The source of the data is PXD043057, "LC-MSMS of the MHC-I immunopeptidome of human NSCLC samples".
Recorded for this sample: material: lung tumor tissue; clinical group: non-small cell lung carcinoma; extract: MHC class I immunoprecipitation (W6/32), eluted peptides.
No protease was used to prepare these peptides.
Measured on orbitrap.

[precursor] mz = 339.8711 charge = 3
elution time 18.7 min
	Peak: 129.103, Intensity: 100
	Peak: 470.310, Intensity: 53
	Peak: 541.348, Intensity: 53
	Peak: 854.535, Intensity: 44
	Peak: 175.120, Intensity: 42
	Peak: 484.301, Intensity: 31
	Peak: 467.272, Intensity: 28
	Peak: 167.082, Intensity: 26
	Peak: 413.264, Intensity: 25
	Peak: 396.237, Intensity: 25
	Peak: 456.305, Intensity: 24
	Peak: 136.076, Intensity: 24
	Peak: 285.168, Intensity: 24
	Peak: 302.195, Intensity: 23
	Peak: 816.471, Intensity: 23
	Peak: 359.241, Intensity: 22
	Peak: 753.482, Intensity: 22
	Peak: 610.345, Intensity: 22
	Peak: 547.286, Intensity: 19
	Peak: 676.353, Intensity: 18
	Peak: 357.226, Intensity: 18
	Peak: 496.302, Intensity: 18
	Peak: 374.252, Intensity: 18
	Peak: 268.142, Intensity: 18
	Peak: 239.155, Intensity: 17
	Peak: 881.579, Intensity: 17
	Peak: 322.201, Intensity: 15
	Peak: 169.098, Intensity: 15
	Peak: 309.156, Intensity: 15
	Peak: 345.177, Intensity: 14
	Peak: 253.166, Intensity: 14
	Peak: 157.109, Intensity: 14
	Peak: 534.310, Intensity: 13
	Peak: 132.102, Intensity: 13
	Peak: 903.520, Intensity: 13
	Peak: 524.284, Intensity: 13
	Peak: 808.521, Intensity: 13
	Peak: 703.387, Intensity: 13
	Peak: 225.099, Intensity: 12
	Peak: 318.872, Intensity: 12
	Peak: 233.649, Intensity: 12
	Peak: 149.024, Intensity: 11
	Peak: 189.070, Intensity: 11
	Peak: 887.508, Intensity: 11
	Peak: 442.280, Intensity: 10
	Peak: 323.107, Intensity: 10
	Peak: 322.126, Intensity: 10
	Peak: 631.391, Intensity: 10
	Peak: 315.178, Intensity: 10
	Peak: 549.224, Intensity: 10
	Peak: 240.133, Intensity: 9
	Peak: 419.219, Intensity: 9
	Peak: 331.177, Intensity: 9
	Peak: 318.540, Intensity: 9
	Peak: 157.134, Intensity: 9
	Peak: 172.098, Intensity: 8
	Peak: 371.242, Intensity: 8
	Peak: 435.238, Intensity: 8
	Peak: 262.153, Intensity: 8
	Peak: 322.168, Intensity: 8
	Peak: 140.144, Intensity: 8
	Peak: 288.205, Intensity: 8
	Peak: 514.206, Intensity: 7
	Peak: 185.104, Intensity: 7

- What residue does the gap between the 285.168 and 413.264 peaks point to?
  Peak-to-peak difference 128.096; matches lysine (K), residue mass 128.095.

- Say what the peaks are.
  - 534.310: y4
- 285.168: b2
- 413.264: b3
- 484.301: b4
- 753.482: b6
- 357.226: y3-CH4SO
- 470.310: y4-CH4SO
- 541.348: y5-CH4SO
- 268.142: b2-NH3
- 396.237: b3-NH3
- 467.272: b4-NH3
- 233.649: b4-H2O^2
- 456.305: a4
- 318.540: parent-CH4SO^3

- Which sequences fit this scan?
  RQKALRM(+15.99)V
Reliability: 90%

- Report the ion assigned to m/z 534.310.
  Assignment for m/z 534.310: y4, i.e. the last 4 residues (LRMV), charge 1+.

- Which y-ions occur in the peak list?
  y4.